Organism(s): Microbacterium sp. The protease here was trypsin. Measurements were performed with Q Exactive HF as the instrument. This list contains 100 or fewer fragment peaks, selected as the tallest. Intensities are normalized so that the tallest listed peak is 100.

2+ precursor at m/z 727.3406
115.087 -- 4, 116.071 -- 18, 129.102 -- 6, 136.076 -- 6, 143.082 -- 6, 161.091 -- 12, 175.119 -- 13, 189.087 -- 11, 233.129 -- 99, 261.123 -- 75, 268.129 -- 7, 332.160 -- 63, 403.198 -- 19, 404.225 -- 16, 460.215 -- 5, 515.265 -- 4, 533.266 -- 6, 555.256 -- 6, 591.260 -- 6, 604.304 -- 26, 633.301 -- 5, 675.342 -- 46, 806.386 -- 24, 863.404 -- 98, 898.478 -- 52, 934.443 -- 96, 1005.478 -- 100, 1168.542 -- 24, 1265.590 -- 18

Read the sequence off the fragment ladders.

The precursor sits at m/z 727.3406 with charge 2+, so the neutral mass is 1452.667 Da.

y ladder, read from the C-terminal end, beginning with water plus a proton (19.018):
y1 175.119: +156.101 = R
y(n) 404.225: +229.106 = maybe Q + T; order not shown
y(n) 533.266: +129.041 = E
y(n) 604.304: +71.038 = A
y(n) 675.342: +71.038 = A
y(n) 806.386: +131.044 = M
y(n) 863.404: +57.018 = G
y(n) 934.443: +71.039 = A
y(n) 1005.478: +71.035 = A
y(n) 1168.542: +163.064 = Y
y(n) 1265.590: +97.048 = P
From the last y ion to the intact peptide (MH+): 188.08 = maybe S + T; order not shown

From these steps alone: [gap 188.08]PYAAGMAAE[gap 229.106]R.

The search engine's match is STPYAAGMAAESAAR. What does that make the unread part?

- ST: calculated 188.080, observed 188.08
- SAA: calculated 229.106, observed 229.106
The peptide's calculated mass is 1452.667 Da.

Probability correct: 0.99
Peaks accounted for: 115.09 is int AA-CO; 136.08 is imm Y; 143.08 is int AA; 161.09 is a2+; 175.12 is y1+; 189.09 is b2+; 233.13 is int PY-CO; 261.12 is int PY; 268.13 is b3-H2O+; 332.16 is int PYA; 403.20 is int PYAA; 404.23 is y4+; 533.27 is y5+; 591.26 is int PYAAGM; 604.30 is y6+; 633.30 is y13++; 675.34 is y7+; 806.39 is y8+; 863.40 is y9+; 934.44 is y10+; 1005.48 is y11+; 1168.54 is y12+; 1265.59 is y13+